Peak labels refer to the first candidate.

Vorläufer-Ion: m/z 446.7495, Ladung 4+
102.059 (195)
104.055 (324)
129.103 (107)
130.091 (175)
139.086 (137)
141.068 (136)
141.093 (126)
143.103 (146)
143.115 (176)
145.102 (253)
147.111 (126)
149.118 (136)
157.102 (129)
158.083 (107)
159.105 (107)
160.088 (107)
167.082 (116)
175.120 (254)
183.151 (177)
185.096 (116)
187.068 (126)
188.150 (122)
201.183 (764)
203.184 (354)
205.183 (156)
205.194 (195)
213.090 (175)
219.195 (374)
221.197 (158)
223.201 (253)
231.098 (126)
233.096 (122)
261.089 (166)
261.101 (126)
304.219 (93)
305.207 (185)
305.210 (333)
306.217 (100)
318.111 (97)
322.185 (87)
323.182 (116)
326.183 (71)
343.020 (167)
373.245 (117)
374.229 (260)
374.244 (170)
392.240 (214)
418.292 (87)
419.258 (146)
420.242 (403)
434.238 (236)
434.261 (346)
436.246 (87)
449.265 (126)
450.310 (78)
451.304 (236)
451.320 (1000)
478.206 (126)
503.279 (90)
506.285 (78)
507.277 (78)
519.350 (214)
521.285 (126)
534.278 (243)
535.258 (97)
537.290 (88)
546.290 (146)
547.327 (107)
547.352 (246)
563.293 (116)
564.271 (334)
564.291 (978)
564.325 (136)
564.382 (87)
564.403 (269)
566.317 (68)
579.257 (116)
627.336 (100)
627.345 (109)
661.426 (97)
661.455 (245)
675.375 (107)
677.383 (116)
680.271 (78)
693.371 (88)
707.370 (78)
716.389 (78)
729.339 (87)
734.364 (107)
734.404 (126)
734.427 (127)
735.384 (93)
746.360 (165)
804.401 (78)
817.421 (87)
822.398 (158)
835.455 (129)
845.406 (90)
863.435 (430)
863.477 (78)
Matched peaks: 104.055 -> imm. M; 305.210 -> cleaved tag; 318.111 -> int GEM; 392.240 -> b1; 449.265 -> b2; 451.320 -> y1; 546.290 -> b3-H2O; 564.291 -> b3; 564.403 -> y2; 661.455 -> y3; 677.383 -> b4; 716.389 -> b5-H2O; 734.404 -> b5; 863.435 -> b6
Rank 1: (+304.21)-SGDLGEMEPLK(+304.21) 0.90
Molecular formula: C63[13C]14H130N18[15N]2O25S
Theoretical neutral mass: 1782.9647 Da
Precursor mass error: +2.3 ppm
Bond coverage: 9 of 10
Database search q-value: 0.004
Species: Felis catus

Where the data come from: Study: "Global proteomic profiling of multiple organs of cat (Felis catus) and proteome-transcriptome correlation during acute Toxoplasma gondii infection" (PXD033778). The sample was obtained from Felis catus. Conditions of this sample: time: 7 days post-infection. For digestion, trypsin was used. Recorded on TripleTOF 5600.